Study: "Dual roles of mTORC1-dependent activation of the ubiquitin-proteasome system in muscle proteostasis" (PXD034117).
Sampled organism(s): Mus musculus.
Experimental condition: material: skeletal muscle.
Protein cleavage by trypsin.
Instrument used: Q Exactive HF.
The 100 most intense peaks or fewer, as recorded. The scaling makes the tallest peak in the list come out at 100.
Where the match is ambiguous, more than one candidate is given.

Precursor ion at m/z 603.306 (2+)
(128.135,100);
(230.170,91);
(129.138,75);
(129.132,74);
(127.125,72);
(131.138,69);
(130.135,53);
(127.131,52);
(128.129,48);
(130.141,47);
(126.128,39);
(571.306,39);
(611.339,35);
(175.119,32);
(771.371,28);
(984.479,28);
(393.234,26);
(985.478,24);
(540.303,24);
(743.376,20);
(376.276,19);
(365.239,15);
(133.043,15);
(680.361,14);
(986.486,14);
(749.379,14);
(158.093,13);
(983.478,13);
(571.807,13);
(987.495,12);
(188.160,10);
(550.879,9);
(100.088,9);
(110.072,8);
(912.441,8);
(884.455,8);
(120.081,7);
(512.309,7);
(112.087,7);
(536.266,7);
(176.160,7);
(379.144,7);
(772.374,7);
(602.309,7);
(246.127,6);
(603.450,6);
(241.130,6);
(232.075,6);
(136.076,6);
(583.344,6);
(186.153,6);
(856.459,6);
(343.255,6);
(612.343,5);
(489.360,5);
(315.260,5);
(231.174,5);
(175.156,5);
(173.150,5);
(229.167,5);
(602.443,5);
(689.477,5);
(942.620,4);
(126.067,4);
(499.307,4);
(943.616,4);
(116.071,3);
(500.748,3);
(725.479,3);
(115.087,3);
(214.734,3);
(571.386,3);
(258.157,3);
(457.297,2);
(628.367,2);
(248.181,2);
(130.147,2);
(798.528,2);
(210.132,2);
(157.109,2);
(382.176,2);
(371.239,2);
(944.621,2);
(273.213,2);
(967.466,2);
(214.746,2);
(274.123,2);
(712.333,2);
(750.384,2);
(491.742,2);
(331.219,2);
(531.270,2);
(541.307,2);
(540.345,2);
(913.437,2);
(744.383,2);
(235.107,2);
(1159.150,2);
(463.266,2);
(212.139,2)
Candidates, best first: {"[+229.1629]-YFAC[+57.0215]LM[+15.9949]R": 0.99}
Elemental formula: C51[13C]4H85N12[15N]O13S2 | Calculated monoisotopic mass: 1204.5936 Da | Matched intensity: 77% | Bond coverage: 6 of 6 | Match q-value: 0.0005 | Protein's organism: Mus musculus | Observed mass: 1204.597 Da | Residues whose order the peaks leave open: none
Assignments: y1 175.119, b1 393.234, b2 540.303, b3 611.339, b4 771.371, b5 884.455, y1-H2O 157.109, y1-NH3 158.093, y2-CH4SO 258.157, y3-CH4SO 371.239, y4-CH4SO 531.270, y5-CH4SO 602.309, y6-CH4SO 749.379, a1 365.239, a2 512.309, a3 583.344, a4 743.376, a5 856.459, precursor-CH4SO²⁺ 571.306, int. FAC[+57.0215] 379.144, R-NH3 immonium 112.087, F immonium 120.081, C(cam) immonium 133.043, Y immonium 136.076, intact tag 230.170, reporter ion 126.128, reporter ion 127.125, reporter ion 127.131, reporter ion 128.129, reporter ion 128.135, reporter ion 129.132, reporter ion 129.138, reporter ion 130.135, reporter ion 130.141, reporter ion 130.147, reporter ion 131.138, intact tag iso1 231.174, b2 iso1 541.307, precursor-CH4SO²⁺ iso1 571.807, b3 iso1 612.343, a4 iso1 744.383, y6-CH4SO iso1 750.384, b4 iso1 772.374